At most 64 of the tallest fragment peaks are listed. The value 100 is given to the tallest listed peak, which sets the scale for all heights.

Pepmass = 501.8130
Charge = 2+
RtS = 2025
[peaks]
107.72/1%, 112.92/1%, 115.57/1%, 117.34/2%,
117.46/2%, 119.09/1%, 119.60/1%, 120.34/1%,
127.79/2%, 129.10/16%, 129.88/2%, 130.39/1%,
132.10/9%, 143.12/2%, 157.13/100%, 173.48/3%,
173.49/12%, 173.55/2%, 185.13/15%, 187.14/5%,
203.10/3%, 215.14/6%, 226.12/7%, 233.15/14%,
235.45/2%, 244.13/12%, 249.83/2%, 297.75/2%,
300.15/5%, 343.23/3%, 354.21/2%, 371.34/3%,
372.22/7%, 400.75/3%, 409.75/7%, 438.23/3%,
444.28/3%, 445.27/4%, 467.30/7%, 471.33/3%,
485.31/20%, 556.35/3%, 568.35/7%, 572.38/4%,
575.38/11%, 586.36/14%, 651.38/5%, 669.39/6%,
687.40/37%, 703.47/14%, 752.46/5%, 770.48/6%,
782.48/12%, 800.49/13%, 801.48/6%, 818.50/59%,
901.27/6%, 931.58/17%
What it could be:
1. AIDKKLTTL | 0.99
Modifications: none; Elemental formula: C45H83N11O14; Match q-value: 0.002; Species: Homo sapiens
Peak labels:
132.10	y1
157.13	a2
185.13	b2
203.10	internal TT
215.14	y2-H2O
233.15	y2
244.13	internal DK
300.15	b3
343.23	y6-H2O^2+
372.22	internal DKK
400.75	y7-H2O^2+
409.75	y7^2+
444.28	internal KLTT
471.33	internal KKLT
485.31	internal IDKK
556.35	b5
575.38	y5
703.47	y6
752.46	b7-H2O
770.48	b7
800.49	y7-H2O
801.48	y7-H2O iso1
818.50	y7
931.58	y8

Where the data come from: Derived from Homo sapiens. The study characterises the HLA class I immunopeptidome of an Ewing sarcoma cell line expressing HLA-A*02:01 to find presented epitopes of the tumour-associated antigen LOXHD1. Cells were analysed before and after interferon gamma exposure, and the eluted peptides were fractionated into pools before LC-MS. Sample conditions: run type: fraction series; strain: SK-N-MC expressing HLA-A*02:01; material: cells; health: Ewing sarcoma; treatment: untreated; extract: HLA class I peptides (bb7.2 immunoprecipitation); fraction: 6. Digestion: none; peptides measured without protease treatment. Acquired on Orbitrap Fusion.